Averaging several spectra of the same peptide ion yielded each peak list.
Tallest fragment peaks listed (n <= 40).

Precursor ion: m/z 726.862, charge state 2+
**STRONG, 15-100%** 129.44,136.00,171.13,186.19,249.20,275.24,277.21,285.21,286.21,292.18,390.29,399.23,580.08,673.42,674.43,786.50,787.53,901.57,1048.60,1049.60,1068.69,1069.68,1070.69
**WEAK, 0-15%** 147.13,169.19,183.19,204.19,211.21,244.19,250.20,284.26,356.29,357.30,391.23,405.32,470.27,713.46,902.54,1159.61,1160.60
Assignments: 147.13 is y1 +K | 204.19 is y2 +G | 275.24 is y3 +A | 390.29 is y4 +D | 673.42 is y6 +PW | 786.50 is y7 +L | 901.57 is y8 +D | 1048.60 is y9 +F | 277.21 is b2 +LY | 405.32 is b3 +Q | 186.19 is y2-H2O | 1159.61 is y10-NH3 | 249.20 is a2 | 136.00 is immonium Y | 674.43 is y6 M+1 | 787.53 is y7 M+1 | 902.54 is y8 M+1 | 1049.60 is y9 M+1
Putative IDs:
1) LYQFDLPWDAGK, 99%
Theoretical neutral mass: 1451.7085 Da; Intensity explained: 58%; Bonds covered: 9 of 11

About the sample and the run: Sample origin: Zea mays. Fragmentation technique: HCD. Fragment m/z values are accurate only to about 0.5.